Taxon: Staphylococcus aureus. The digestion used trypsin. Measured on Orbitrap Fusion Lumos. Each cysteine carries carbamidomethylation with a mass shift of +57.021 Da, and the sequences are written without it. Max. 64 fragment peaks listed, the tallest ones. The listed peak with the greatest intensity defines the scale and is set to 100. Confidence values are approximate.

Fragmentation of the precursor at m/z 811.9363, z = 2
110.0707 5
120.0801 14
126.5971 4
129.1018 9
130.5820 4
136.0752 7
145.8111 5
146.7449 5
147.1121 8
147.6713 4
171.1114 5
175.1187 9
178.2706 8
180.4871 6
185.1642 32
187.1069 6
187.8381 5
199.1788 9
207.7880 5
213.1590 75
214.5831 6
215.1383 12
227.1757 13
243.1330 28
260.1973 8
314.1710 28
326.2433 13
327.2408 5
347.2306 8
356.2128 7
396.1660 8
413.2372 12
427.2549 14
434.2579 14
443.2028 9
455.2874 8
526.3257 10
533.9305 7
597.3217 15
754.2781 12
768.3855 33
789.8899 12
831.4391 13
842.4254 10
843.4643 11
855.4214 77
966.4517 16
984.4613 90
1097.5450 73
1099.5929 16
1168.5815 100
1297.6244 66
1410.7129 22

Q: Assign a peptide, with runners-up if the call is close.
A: VLIEALESGNYSSIK - 99%

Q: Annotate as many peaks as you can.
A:
1168.5815,y11
984.4613,y9
855.4214,y8
213.1590,b2
1097.5450,y10
1297.6244,y12
768.3855,y7
185.1642,a2
314.1710,internal-IEA
243.1330,internal-IE
1410.7129,y13
966.4517,y9-H2O
597.3217,y5
427.2549,internal-LIEA
434.2579,y4
326.2433,b3
227.1757,internal-LI
215.1383,internal-IE-CO
526.3257,b5
129.1018,y1-H2O
199.1788,internal-LI-CO
455.2874,b4
147.1121,y1
347.2306,y3
260.1973,y2
136.0752,imm Y

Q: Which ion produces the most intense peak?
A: m/z 1168.5815, ion y11, the last 11 residues (ALESGNYSSIK), charge 1+.